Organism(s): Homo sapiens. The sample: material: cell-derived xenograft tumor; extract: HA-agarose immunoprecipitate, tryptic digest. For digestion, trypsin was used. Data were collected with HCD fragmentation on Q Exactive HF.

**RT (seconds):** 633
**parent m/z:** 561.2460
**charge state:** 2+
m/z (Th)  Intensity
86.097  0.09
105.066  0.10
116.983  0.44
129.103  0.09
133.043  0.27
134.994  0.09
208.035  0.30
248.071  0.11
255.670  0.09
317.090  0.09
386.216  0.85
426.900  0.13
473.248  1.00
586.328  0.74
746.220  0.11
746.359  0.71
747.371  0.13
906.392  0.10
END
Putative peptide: AGSC[Carbamidomethyl]C[Carbamidomethyl]LSPGGR (99%)
PTMs: carbamidomethylation on C4 and carbamidomethylation on C5; Theoretical neutral mass: 1120.4754 Da; Bonds covered: 5 of 10; Protein: Myocardin-related transcription factor A (MRTFA, Q969V6); Organism: Homo sapiens; Neutral mass: 1120.477 Da
Explained peaks: 386.216: y4; 473.248: y5; 586.328: y6; 746.359: y7; 906.392: y8; 248.071: SC[Carbamidomethyl] internal; 86.097: L/I immonium; 133.043: C(cam) immonium